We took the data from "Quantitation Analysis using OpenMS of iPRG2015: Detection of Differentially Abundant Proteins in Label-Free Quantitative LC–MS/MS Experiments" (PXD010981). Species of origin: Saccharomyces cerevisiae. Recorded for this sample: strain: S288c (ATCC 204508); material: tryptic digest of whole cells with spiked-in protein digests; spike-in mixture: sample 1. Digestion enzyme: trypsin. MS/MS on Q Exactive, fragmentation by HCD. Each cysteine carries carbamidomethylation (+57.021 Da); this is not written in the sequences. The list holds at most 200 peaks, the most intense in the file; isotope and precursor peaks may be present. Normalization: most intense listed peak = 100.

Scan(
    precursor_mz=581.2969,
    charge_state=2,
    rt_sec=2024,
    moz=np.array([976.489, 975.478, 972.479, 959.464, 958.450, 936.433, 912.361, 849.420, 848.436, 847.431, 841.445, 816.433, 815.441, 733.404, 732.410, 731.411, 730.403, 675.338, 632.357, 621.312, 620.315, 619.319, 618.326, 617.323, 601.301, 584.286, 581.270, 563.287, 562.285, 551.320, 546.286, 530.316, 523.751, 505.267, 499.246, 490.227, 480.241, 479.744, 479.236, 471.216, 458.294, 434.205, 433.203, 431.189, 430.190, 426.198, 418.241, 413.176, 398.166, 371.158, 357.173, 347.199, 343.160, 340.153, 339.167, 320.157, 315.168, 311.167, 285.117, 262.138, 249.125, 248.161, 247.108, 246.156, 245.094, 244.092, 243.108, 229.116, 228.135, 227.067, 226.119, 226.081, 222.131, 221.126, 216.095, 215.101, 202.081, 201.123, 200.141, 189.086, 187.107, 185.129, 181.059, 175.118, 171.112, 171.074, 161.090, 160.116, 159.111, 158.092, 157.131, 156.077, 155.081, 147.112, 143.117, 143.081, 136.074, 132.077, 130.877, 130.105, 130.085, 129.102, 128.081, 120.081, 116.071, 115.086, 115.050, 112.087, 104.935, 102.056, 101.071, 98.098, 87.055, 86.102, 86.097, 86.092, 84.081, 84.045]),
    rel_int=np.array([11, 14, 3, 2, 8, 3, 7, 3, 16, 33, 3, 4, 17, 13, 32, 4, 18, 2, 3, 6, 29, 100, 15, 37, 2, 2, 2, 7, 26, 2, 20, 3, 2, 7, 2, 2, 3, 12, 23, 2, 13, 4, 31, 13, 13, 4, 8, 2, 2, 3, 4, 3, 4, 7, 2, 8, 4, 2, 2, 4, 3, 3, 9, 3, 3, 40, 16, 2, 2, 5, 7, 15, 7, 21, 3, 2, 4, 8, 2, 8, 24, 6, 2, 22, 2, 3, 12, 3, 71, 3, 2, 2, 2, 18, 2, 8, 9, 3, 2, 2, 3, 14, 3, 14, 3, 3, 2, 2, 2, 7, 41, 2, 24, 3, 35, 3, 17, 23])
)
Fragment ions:
175.118 y1 +R
246.156 y2 +A
347.199 y3 +T
418.241 y4 +A
505.267 y5 +S
562.285 y6 +G
619.319 y7 +G
732.410 y8 +L
847.431 y9 +D
975.478 y10 +Q
187.107 b2 +SV
315.168 b3 +Q
430.190 b4 +D
158.092 y1-NH3
601.301 y7-H2O
958.450 y10-NH3
479.236 y10-H2O^2
159.111 a2
202.081 internal-GGS
216.095 internal-GSA
228.135 internal-LGG
343.160 internal-VQD
357.173 internal-QDL
84.045 imm Q-NH3
86.097 imm L/I
101.071 imm Q
112.087 imm R-NH3
160.116 a2 13C
563.287 y6 13C
848.436 y9 13C
976.489 y10 13C
Best candidate: SVQDLGGSATAR
Chance of being right: 99%
Alternatives: none found
Modifications: none; Calculated monoisotopic mass: 1160.5786 Da; Intensity explained: 46%; Cleavages seen: 10 of 11; Protein match: Nucleoporin NDC1 (NDC1, P32500); Protein positions: 346-357